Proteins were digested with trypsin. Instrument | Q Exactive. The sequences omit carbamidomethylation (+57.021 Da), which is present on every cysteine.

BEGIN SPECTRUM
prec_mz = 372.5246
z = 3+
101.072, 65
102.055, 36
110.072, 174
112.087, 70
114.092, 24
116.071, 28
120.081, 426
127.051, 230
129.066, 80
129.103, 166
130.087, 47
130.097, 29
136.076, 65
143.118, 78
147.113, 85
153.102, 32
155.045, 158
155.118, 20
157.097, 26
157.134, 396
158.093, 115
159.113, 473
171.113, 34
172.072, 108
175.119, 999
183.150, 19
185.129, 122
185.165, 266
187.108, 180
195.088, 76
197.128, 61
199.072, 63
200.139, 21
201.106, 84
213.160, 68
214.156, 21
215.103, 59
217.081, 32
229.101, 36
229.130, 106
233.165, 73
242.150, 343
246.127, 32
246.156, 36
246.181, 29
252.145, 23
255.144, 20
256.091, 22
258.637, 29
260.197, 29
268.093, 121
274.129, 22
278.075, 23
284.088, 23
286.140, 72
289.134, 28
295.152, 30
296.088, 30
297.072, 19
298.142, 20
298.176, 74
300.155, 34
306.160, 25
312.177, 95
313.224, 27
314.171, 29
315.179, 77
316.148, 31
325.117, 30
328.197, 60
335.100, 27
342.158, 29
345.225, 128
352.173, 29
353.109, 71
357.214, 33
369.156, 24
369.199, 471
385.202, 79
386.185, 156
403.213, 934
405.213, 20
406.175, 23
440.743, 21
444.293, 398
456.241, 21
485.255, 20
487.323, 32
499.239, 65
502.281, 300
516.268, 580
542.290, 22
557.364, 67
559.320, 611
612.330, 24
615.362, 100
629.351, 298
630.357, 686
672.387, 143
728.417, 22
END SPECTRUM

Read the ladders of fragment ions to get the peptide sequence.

In neutral form, the 3+ precursor at m/z 372.5246 has a mass of 1114.552 Da.

y series read C-terminus first; origin at water plus a proton (19.018):
y1 175.119: +156.101 = R
y2 312.177: +137.058 = H
y3 369.199: +57.022 = G
y4 516.268: +147.069 = F
y5 629.351: +113.083 = L/I
y6 728.417: +99.066 = V
From: last y ion; to: whole peptide (MH+); difference: 387.14 = a gap (residues unknown)

Reading, N- to C-terminus: (387.14 Da)VLFGHR (unresolved stretches are given as masses). Mass does not tell L from I, so L stands for either.

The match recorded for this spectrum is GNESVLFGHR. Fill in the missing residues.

GNES weighs 387.139, for the gap of 387.14.
Whole peptide: calculated 1114.552 Da, measured 1114.552.

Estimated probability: 0.99
Fragment assignments: 175.119 y1, 312.177 y2, 369.199 y3, 516.268 y4, 258.637 y4 2+, 629.351 y5, 315.179 y5 2+, 728.417 y6, 172.072 b2, 158.093 y1-NH3, 295.152 y2-NH3, 352.173 y3-NH3, 499.239 y4-NH3, 612.330 y5-NH3, 155.045 b2-NH3, 284.088 b3-NH3, 298.142 int ESV-H2O, 316.148 int ESV, 342.158 int FGH, 102.055 imm E, 110.072 imm H, 112.087 imm R-NH3, 120.081 imm F